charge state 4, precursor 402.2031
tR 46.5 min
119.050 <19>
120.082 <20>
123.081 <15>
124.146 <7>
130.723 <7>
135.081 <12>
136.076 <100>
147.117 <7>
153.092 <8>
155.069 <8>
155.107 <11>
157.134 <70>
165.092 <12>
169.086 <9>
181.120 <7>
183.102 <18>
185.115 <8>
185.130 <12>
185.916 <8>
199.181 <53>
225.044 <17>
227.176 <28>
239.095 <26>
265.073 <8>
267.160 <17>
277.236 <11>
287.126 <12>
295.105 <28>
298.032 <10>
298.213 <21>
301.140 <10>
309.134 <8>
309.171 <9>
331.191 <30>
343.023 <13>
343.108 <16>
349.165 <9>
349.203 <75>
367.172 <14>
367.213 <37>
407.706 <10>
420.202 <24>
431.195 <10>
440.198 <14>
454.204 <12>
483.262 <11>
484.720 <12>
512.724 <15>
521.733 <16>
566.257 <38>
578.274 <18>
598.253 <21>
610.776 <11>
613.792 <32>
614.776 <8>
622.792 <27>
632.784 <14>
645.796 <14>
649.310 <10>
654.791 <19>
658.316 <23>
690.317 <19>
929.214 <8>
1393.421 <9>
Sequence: unidentified
Observed mass: 1604.783 Da

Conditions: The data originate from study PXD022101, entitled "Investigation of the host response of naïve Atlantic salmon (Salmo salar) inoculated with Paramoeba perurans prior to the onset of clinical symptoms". Material from Salmo salar was analysed. The protease here was trypsin. Note that the data were acquired on Q Exactive with HCD fragmentation.